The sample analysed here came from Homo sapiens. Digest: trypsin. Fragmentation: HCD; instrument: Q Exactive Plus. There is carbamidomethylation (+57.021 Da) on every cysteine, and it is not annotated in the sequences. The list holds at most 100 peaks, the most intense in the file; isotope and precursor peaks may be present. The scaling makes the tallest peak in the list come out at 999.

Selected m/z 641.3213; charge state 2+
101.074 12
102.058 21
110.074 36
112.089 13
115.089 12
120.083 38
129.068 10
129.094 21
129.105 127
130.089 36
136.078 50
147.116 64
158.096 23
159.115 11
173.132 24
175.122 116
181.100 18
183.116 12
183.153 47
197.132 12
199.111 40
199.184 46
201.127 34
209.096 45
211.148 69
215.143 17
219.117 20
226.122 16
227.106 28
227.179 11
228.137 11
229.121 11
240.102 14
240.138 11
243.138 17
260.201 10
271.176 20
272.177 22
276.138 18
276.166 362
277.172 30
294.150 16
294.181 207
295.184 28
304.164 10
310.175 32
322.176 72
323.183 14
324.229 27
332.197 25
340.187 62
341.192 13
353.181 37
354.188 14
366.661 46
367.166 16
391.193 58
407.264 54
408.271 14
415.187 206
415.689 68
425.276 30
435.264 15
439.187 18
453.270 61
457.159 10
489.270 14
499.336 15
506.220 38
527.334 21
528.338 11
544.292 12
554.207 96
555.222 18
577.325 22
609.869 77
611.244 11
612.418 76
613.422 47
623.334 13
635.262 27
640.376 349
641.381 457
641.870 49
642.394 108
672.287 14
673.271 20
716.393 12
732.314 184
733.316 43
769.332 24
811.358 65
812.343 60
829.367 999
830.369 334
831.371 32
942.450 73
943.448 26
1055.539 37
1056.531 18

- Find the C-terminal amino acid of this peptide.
  Arginine, R.

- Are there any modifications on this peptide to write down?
  None.

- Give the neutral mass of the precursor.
  Applying (m/z − 1.00728) × 2 yields 1280.628 Da.

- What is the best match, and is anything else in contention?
  EPLLPPEDDTR
Confidence: near certain

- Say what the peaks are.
  276.166 y2
391.193 y3
506.220 y4
635.262 y5
732.314 y6
366.661 y6++
829.367 y7
415.187 y7++
942.450 y8
1055.539 y9
340.187 b3
453.270 b4
811.358 y7-H2O
812.343 y7-NH3
322.176 b3-H2O
435.264 b4-H2O
425.276 a4
324.229 internal PLL
457.159 internal PEDD
554.207 internal PPEDD
277.172 y2 iso1
341.192 b3 iso1
367.166 y6++ iso1
415.689 y7++ iso1
733.316 y6 iso1
830.369 y7 iso1
831.371 y7 iso2
943.448 y8 iso1

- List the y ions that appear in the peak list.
  y2, y3, y4, y5, y6, y7, y8 and y9.